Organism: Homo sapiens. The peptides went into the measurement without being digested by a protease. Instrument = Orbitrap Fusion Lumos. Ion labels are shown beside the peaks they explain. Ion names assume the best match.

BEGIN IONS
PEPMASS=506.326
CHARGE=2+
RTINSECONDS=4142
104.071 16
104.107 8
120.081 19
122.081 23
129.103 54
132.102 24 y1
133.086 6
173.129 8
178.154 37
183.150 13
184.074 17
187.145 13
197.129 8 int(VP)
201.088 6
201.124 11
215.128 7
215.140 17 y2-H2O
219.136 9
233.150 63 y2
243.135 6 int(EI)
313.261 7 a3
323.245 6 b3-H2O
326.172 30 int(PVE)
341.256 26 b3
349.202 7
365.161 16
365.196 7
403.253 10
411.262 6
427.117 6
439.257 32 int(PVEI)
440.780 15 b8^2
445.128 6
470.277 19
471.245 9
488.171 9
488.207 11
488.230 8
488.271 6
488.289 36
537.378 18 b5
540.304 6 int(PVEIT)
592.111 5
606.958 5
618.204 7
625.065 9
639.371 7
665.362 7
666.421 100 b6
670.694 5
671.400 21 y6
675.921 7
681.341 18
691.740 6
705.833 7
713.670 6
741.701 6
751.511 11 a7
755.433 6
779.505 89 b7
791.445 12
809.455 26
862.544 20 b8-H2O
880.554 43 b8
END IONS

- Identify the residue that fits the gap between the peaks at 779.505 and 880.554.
  With a residue mass of 101.048, threonine (T) matches the gap of 101.049.

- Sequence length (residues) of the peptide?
  Length: 9 residues.

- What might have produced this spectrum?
  KIVPVEITI, secure, 99%

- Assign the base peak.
  Peak m/z 666.421 -> b6: the first 6 residues (KIVPVE), charge 1+.